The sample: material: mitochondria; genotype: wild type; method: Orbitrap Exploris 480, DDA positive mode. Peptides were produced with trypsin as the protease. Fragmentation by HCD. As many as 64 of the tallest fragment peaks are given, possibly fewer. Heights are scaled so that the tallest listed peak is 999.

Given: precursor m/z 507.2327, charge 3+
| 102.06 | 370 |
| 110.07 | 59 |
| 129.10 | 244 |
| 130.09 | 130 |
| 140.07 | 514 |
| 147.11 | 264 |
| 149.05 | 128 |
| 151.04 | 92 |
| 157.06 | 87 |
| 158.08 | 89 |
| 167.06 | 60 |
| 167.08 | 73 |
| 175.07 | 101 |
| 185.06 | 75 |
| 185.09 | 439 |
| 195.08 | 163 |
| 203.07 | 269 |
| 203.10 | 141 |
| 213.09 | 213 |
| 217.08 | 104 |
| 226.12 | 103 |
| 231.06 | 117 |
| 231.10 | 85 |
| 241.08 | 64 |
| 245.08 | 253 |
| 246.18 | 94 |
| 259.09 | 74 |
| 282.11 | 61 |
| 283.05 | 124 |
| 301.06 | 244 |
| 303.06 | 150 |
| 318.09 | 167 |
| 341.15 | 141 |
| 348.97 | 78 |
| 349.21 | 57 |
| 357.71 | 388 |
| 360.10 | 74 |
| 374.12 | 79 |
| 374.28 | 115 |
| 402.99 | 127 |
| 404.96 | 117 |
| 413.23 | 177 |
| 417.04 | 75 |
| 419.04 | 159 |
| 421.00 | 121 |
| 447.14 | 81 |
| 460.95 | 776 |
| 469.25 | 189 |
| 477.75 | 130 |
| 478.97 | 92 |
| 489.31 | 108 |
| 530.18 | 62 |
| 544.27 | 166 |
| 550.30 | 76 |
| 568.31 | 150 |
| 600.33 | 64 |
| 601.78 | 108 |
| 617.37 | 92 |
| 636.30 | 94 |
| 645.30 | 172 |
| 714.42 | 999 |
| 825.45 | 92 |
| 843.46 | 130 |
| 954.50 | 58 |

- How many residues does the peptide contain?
  Peptide length = 13 residues.

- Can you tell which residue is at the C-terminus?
  K = lysine.

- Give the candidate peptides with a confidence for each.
  ETSDDEEPQDKVK - 99%

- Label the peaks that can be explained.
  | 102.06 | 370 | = a1
| 110.07 | 59 | = n/a
| 129.10 | 244 | = y1-H2O
| 130.09 | 130 | = y1-NH3
| 140.07 | 514 | = n/a
| 147.11 | 264 | = y1
| 149.05 | 128 | = n/a
| 151.04 | 92 | = n/a
| 157.06 | 87 | = n/a
| 158.08 | 89 | = n/a
| 167.06 | 60 | = n/a
| 167.08 | 73 | = n/a
| 175.07 | 101 | = int(SD-CO)
| 185.06 | 75 | = int(SD-H2O)
| 185.09 | 439 | = n/a
| 195.08 | 163 | = n/a
| 203.07 | 269 | = int(SD)
| 203.10 | 141 | = a2
| 213.09 | 213 | = b2-H2O
| 217.08 | 104 | = int(DE-CO)
| 226.12 | 103 | = int(PQ)
| 231.06 | 117 | = int(DD)
| 231.10 | 85 | = b2
| 241.08 | 64 | = int(EE-H2O)
| 245.08 | 253 | = int(DE)
| 246.18 | 94 | = y2
| 259.09 | 74 | = int(EE)
| 282.11 | 61 | = n/a
| 283.05 | 124 | = n/a
| 301.06 | 244 | = n/a
| 303.06 | 150 | = n/a
| 318.09 | 167 | = int(SDD)
| 341.15 | 141 | = int(PQD)
| 348.97 | 78 | = n/a
| 349.21 | 57 | = n/a
| 357.71 | 388 | = y6++
| 360.10 | 74 | = int(DDE)
| 374.12 | 79 | = int(DEE)
| 374.28 | 115 | = y3
| 402.99 | 127 | = n/a
| 404.96 | 117 | = n/a
| 413.23 | 177 | = y7-H2O++
| 417.04 | 75 | = n/a
| 419.04 | 159 | = n/a
| 421.00 | 121 | = n/a
| 447.14 | 81 | = int(SDDE)
| 460.95 | 776 | = n/a
| 469.25 | 189 | = int(PQDK)
| 477.75 | 130 | = y8-H2O++
| 478.97 | 92 | = n/a
| 489.31 | 108 | = y4
| 530.18 | 62 | = b5-H2O
| 544.27 | 166 | = y9++
| 550.30 | 76 | = n/a
| 568.31 | 150 | = int(PQDKV)
| 600.33 | 64 | = y5-NH3
| 601.78 | 108 | = y10++
| 617.37 | 92 | = y5
| 636.30 | 94 | = y11-H2O++
| 645.30 | 172 | = y11++
| 714.42 | 999 | = y6
| 825.45 | 92 | = y7-H2O
| 843.46 | 130 | = y7
| 954.50 | 58 | = y8-H2O

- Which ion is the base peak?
  That's y6 at m/z 714.42, in other words the last 6 residues (PQDKVK), charge 1+.

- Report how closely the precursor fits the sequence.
  The calculated m/z equals 507.2301; accordingly, the error equals +5.1 ppm.